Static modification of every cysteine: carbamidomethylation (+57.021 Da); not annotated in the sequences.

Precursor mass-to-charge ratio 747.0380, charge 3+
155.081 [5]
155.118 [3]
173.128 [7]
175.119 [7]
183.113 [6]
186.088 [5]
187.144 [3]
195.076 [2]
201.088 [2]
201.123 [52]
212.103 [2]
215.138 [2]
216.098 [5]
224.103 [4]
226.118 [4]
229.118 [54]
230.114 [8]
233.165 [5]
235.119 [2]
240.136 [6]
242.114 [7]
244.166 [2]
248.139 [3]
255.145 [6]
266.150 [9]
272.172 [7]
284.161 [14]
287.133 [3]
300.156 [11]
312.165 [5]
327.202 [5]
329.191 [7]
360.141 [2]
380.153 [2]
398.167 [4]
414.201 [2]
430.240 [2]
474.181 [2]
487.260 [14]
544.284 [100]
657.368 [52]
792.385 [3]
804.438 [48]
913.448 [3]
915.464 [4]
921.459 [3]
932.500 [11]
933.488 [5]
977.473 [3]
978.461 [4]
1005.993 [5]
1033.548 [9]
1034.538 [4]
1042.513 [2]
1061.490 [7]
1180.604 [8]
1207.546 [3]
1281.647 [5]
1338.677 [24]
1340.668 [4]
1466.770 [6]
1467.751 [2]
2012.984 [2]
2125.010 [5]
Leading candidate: VEANTEEKGTFTQFLGGTGPR (confidence 99%)
Calculated mass: 2238.0917 Da
Matched intensity: 78%
Cleavages seen: 17 of 20
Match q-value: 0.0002
Taxon: Verticillium dahliae
Precursor neutral mass: 2238.092 Da
Stretches of unproven order: V1-E2, T5-E7
Matched peaks: 175.119 y1, 272.172 y2, 329.191 y3, 430.240 y4, 487.260 y5, 544.284 y6, 657.368 y7, 804.438 y8, 932.500 y9, 1033.548 y10, 1180.604 y11, 1281.647 y12, 1338.677 y13, 1466.770 y14, 913.448 y17++, 1005.993 y19++, 229.118 b2, 300.156 b3, 414.201 b4, 255.145 y2-NH3, 312.165 y3-NH3, 915.464 y9-NH3, 201.123 a2, 155.081 int(GP), 186.088 int(AN), 201.088 int(EA), 212.103 int(TQ-H2O), 216.098 int(NT), 230.114 int(TQ), 287.133 int(ANT), 360.141 int(TEE), 474.181 int(NTEE)

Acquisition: The sample was prepared from Verticillium dahliae JR2. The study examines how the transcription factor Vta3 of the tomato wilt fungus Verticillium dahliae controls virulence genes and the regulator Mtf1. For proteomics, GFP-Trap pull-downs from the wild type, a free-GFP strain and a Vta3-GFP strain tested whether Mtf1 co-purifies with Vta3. Recorded for this sample: strain: JR2; material: mycelium; medium: potato dextrose medium; time: 5 days growth; extract: GFP-Trap pull-down eluate. The peptides come from proteins digested with trypsin. The mass spectrometer used for acquisition was Q Exactive HF. Where isotope peaks gave a fragment's charge, it was converted to its singly charged m/z.